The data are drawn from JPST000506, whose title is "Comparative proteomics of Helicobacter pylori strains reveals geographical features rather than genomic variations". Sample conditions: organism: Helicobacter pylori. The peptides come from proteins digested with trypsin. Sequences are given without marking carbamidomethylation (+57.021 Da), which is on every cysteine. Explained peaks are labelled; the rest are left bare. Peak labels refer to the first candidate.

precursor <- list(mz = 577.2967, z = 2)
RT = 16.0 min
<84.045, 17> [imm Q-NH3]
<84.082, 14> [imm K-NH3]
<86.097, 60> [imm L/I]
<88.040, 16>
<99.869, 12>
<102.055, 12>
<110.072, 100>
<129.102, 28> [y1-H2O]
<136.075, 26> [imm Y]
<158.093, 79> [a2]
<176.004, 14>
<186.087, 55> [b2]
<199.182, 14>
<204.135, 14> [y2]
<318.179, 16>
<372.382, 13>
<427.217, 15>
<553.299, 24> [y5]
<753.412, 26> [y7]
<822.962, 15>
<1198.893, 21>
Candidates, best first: {"NASQSISVYGK": "high, 90%"}
Modified residues: none
Calculated mass: 1152.5775 Da
Mass error: +1.2 ppm
Backbone bonds with an ion: 4 of 10
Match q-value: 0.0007
Stretches of unproven order: N1-A2, S3-Q4, S5-I6, S7-Y9, G10-K11